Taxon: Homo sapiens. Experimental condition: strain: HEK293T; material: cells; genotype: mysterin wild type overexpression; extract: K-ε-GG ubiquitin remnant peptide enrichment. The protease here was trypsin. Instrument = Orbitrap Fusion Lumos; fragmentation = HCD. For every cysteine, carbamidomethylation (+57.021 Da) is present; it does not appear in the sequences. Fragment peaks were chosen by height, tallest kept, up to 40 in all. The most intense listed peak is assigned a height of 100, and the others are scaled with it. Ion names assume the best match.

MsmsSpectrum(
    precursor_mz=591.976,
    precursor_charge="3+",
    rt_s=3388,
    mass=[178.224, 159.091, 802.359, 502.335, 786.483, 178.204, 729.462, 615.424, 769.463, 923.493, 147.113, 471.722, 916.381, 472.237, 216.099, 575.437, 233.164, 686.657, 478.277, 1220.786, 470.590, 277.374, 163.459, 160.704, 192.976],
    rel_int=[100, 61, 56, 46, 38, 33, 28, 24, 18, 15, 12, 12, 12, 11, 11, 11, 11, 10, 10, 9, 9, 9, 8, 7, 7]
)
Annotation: 147.113 y1 +K | 502.335 y3 +K(+114.04)I | 615.424 y4 +I | 729.462 y5 +N | 786.483 y6 +G | 216.099 b3 +GGT | 802.359 b8 | 769.463 y6-17 | 478.277 y7-17^2+ | 472.237 int(LKDD) | 159.091 imm(W)
Sequences that fit:
1. GGTLKDDDWGNIK(+114.04)IK (almost certain)
Modifications: a diglycine remnant of ubiquitin on K13; Theoretical neutral mass: 1772.9057 Da; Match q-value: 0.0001; Protein match: Ubiquitin carboxyl-terminal hydrolase 14 (USP14, P54578); Measured neutral mass: 1772.906 Da